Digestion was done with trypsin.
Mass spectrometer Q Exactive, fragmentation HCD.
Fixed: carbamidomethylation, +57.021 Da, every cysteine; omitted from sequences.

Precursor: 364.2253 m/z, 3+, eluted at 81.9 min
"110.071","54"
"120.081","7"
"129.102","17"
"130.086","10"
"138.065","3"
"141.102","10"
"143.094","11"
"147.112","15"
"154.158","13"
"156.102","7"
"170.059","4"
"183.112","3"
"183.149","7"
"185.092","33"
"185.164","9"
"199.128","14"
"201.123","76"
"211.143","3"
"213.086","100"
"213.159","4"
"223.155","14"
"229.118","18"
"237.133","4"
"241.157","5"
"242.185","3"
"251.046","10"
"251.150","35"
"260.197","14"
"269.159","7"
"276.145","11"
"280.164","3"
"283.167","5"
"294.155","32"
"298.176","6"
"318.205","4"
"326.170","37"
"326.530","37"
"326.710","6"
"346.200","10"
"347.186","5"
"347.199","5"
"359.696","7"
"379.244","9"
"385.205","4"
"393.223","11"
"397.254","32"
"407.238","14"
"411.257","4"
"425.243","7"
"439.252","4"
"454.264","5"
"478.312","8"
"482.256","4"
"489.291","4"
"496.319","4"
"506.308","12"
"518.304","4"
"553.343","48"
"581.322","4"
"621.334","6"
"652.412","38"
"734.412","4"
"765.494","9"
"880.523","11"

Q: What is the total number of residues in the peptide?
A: Residue count: 10.

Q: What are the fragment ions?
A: immonium H 110.071; y1-H2O+ 129.102; y1-NH3+ 130.086; y1+ 147.112; a2+ 183.149; y3++ 199.128; b2+ 211.143; y2-H2O+ 242.185; y2+ 260.197; internal GVH 294.155; a3+ 298.176; b3+ 326.170; y9+++ 326.530; y6++ 326.710; y3-H2O+ 379.244; internal DIVG 385.205; internal VGVH 393.223; y3+ 397.254; internal GVHL 407.238; a4+ 411.257; b4+ 439.252; y4-H2O+ 478.312; internal PDIVG 482.256; y9++ 489.291; y4+ 496.319; y5+ 553.343; y6+ 652.412; y7+ 765.494; y8+ 880.523

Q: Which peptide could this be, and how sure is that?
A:
- LPDIVGVHLK - very high